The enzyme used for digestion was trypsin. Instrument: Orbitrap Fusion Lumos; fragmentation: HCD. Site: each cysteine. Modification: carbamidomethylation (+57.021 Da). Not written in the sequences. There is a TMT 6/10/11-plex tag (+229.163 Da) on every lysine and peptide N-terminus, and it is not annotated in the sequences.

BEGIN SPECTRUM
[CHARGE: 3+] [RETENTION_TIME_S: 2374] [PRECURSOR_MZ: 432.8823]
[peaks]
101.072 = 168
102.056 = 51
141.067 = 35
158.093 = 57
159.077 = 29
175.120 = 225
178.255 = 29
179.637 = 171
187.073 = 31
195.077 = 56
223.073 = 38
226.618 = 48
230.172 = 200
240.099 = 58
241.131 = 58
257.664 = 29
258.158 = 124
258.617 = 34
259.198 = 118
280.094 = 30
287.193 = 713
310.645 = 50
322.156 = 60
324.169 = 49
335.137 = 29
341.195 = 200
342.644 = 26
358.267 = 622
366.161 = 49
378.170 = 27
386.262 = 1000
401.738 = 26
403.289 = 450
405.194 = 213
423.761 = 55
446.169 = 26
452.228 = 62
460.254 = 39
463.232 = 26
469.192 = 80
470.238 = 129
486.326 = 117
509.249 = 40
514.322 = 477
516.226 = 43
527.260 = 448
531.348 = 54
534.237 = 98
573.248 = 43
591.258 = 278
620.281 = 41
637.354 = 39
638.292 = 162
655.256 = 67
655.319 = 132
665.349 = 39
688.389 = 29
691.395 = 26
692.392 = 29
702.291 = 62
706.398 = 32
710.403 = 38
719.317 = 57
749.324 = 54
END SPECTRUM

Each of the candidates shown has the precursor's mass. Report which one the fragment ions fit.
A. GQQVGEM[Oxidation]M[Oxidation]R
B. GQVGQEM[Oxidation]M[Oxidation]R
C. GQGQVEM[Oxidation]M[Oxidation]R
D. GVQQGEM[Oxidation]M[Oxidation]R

Choose D, GVQQGEM[Oxidation]M[Oxidation]R. b and y ions matched: 5 for A, 5 for B, 4 for C and 7 for D.

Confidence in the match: confident
Assignments: 101.072 immonium Q; 102.056 immonium E; 158.093 y1-17; 159.077 internal GE-28; 175.120 y1; 187.073 internal GE; 230.172 tag ion; 258.158 y2-64; 259.198 a1; 287.193 b1; 322.156 y2; 358.267 a2; 386.262 b2; 405.194 y3-64; 469.192 y3; 486.326 a3; 514.322 b3; 534.237 y4-64; 591.258 y5-64; 655.256 y5; 719.317 y6-64